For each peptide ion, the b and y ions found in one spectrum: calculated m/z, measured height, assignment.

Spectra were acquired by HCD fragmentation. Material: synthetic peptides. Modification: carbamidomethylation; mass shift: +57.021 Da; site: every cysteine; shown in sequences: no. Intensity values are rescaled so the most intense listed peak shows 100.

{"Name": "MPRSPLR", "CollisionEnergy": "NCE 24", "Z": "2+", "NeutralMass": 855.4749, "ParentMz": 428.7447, "peaks": [[175.119, 100, "y1"], [314.698, 21, "y5^2"], [341.689, 5, "b6^2"], [363.224, 14, "y6^2"], [385.202, 6, "b3"], [385.256, 16, "y3"], [472.288, 24, "y4"], [682.370, 84, "b6"]]}

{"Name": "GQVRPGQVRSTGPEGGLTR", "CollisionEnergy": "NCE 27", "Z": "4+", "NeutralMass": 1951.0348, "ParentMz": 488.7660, "peaks": [[175.119, 2, "y1"], [186.087, 7, "b2"], [195.129, 1, "y3^2"], [221.132, 1, "b4^2"], [223.640, 1, "y4^2"], [252.150, 3, "y5^2"], [276.167, 9, "y2"], [285.156, 1, "b3"], [362.198, 1, "b7^2"], [365.198, 3, "y7^2"], [389.251, 6, "y3"], [408.558, 2, "b12^3"], [446.272, 10, "y4"], [503.294, 41, "y5"], [556.636, 5, "y16^3"], [565.799, 1, "y11^2"], [583.823, 3, "b11^2"], [589.659, 39, "y17^3"], [612.334, 100, "b12^2"], [615.333, 5, "y12^2"], [632.336, 11, "y6"], [632.345, 11, "y18^3"], [660.860, 1, "b13^2"], [679.363, 1, "y13^2"], [723.390, 1, "b7"], [725.381, 14, "b14^2"], [753.892, 3, "b15^2"], [756.400, 1, "y15^2"], [782.403, 5, "b16^2"]]}

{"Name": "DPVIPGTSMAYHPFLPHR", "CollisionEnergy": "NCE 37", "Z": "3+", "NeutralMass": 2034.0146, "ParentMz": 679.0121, "peaks": [[175.119, 29, "y1"], [213.087, 61, "b2"], [312.155, 73, "b3"], [409.231, 31, "y3"], [425.239, 6, "b4"], [522.315, 7, "y4"], [669.383, 5, "y5"], [678.338, 17, "y11^2"], [728.861, 4, "y12^2"], [757.361, 12, "b14^2"], [757.372, 12, "y13^2"], [766.436, 100, "y6"], [805.898, 22, "y14^2"], [903.495, 36, "y7"], [1066.558, 25, "y8"], [1137.595, 20, "y9"], [1355.668, 7, "y11"]]}